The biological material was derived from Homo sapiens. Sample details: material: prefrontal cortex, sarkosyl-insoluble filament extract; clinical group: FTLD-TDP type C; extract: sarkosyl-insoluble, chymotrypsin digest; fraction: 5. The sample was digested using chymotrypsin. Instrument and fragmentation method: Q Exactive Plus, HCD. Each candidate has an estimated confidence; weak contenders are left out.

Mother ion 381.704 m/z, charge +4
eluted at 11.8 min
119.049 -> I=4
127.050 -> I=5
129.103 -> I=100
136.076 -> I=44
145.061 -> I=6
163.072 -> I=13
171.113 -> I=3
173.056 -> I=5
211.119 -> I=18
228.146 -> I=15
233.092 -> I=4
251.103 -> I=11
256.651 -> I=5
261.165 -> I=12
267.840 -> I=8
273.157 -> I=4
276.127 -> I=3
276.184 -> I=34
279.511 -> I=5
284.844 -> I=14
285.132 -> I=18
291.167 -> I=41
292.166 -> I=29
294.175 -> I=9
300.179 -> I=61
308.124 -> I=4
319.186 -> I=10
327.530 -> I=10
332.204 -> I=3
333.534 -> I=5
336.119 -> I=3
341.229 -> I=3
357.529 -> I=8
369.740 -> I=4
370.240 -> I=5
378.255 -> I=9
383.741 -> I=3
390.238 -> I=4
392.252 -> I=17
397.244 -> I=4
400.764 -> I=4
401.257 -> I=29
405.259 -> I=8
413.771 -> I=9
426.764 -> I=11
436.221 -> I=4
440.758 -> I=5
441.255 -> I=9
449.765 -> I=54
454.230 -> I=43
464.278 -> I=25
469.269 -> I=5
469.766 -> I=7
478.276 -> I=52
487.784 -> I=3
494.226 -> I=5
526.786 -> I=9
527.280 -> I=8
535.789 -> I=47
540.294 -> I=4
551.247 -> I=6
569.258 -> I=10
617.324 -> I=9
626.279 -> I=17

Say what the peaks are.
| m/z | ion |
|---|---|
| 136.08 | immonium Y |
| 145.06 | y2-H2O |
| 163.07 | y2 |
| 173.06 | internal-GD |
| 211.12 | b2-NH3 |
| 228.15 | b2 |
| 273.16 | y3-H2O |
| 276.13 | y5-H2O²⁺ |
| 285.13 | y5²⁺ |
| 291.17 | y3 |
| 292.17 | internal-YK |
| 300.18 | b8³⁺ |
| 319.19 | b9³⁺ |
| 336.12 | internal-GN(deam)Y |
| 341.23 | b3 |
| 357.53 | b10³⁺ |
| 383.74 | b7-NH3²⁺ |
| 392.25 | b7²⁺ |
| 436.22 | y4-H2O |
| 440.76 | b8-H2O²⁺ |
| 441.26 | b8-NH3²⁺ |
| 449.77 | b8²⁺ |
| 454.23 | y4 |
| 469.27 | b9-H2O²⁺ |
| 469.77 | b9-NH3²⁺ |
| 478.28 | b9²⁺ |
| 494.23 | internal-N(deam)YKS |
| 526.79 | b10-H2O²⁺ |
| 527.28 | b10-NH3²⁺ |
| 535.79 | b10²⁺ |
| 551.25 | y5-H2O |
| 569.26 | y5 |
| 617.32 | b11²⁺ |
| 626.28 | y6 |

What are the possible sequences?
ARIKRTGDGN(deam)YKSG [99%]